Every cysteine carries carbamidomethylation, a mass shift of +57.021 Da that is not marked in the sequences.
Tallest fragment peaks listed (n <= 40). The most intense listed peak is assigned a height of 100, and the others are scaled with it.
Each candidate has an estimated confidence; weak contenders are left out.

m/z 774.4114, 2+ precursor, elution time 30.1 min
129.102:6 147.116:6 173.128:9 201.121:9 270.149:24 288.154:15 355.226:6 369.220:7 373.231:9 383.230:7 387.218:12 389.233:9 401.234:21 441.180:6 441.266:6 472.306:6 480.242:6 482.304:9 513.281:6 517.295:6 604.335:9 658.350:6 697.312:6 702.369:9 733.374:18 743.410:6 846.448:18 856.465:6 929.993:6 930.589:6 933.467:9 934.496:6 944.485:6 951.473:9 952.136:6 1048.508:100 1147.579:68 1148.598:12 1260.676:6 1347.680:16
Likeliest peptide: LSSLVDSLESQIEK, secure
Mass error: -0.5 ppm
Matched intensity: 75%
Backbone bonds with an ion: 10 of 13
Neutral mass: 1546.808 Da
Peak identities: y1-H2O+ 129.102, a2+ 173.128, b2+ 201.121, b3-H2O+ 270.149, b3+ 288.154, b4-H2O+ 383.230, int SSLV 387.218, y3+ 389.233, b4+ 401.234, b5-H2O+ 482.304, y4+ 517.295, y5+ 604.335, b7+ 702.369, y6+ 733.374, y7+ 846.448, y8+ 933.467, b9+ 944.485, y9+ 1048.508, y10+ 1147.579, y11+ 1260.676, y12+ 1347.680

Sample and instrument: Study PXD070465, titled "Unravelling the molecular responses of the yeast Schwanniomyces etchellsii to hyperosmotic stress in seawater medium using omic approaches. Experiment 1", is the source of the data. Sample conditions: organism: Schwanniomyces etchellsii; strain: CECT 11406; material: yeast cells. For digestion, trypsin was used. Mass spectrometer used: TripleTOF 6600+.